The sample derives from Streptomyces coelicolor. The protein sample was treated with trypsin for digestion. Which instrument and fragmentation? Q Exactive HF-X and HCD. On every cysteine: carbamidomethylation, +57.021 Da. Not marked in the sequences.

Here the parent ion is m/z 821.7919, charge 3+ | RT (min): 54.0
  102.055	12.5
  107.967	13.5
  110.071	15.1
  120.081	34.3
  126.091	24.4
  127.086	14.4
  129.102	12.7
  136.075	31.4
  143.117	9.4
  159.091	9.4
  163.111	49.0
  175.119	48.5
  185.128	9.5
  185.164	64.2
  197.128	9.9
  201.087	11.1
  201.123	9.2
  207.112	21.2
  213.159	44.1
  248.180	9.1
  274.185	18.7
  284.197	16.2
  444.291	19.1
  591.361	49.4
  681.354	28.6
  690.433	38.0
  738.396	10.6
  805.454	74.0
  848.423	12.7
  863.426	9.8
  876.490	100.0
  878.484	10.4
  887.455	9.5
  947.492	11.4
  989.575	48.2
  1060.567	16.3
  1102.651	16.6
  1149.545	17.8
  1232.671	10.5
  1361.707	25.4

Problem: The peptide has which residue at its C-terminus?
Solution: R, that is, arginine.

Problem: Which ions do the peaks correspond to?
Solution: 175.119 = y1 +R | 274.185 = y2 +V | 444.291 = y3 +K(ac) | 591.361 = y4 +F | 690.433 = y5 +V | 805.454 = y6 +D | 876.490 = y7 +A | 989.575 = y8 +L | 1102.651 = y9 +L | 213.159 = b2 +IV | 284.197 = b3 +A | 848.423 = b9 | 947.492 = b10 +V | 1060.567 = b11 +L | 1232.671 = b13 +TA | 1361.707 = b14 +E | 681.354 = b14^2 | 185.164 = a2 | 185.128 = int. LA | 201.087 = int. AE | 102.055 = imm(E) | 110.071 = imm(H) | 120.081 = imm(F) | 126.091 = imm(K(ac)-17) | 143.117 = imm(K(ac))

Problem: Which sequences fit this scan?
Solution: IVASGAPHDVLTAELLADVFK(ac)VR
Conf.: 99%

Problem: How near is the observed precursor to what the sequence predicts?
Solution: Theoretical m/z = 821.7917, thus error = +0.2 ppm.